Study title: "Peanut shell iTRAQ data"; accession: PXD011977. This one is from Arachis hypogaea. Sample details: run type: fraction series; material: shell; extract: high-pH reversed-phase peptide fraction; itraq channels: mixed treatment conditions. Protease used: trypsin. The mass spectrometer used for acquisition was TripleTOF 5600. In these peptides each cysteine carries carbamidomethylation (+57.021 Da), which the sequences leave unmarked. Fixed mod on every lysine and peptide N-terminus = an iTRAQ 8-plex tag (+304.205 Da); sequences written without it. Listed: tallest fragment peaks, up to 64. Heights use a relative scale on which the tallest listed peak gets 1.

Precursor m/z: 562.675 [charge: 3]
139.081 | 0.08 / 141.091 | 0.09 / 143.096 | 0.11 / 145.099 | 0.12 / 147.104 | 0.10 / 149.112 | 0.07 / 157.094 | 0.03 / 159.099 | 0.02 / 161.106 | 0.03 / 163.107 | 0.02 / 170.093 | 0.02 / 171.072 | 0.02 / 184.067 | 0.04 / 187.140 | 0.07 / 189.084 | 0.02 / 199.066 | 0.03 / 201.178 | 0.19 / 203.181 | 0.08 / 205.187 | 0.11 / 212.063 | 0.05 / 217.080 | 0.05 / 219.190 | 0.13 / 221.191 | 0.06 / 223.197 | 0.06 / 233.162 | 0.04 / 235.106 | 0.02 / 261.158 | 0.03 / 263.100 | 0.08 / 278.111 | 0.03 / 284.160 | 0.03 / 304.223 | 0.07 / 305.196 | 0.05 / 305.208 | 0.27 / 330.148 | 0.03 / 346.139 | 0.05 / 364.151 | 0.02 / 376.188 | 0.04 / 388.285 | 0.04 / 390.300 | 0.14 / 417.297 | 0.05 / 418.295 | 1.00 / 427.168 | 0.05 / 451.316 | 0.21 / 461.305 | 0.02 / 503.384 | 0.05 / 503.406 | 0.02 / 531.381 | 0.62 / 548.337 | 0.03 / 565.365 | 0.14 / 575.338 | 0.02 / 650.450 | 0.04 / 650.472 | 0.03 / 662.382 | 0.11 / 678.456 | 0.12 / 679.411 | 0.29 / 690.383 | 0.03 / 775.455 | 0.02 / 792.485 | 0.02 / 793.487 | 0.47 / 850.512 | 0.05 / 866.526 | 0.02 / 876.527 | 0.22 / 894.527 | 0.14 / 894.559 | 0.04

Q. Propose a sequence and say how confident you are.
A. ILFDTINNK
Conf.: firm, 99%

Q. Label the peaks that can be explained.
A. 451.316 y1, 565.365 y2, 679.411 y3, 792.485 y4, 418.295 b1, 531.381 b2, 678.456 b3, 793.487 b4, 894.527 b5, 548.337 y2-NH3, 662.382 y3-NH3, 775.455 b4-H2O, 876.527 b5-H2O, 390.300 a1, 503.384 a2, 650.450 a3, 866.526 a5, 346.139 int. FDT-H2O, 364.151 int. FDT, 376.188 int. LFD

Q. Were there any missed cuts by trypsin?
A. None.

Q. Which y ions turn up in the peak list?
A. y1, y2, y3 and y4.

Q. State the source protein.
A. Peptidase A1 domain-containing protein (Ahy_A08g038528, A0A445BTN3), residues 452 to 460; number of other genes with the same peptide: 1.

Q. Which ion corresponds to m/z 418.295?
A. At m/z 418.295: b1, corresponding to the first residue (I), charge 1+.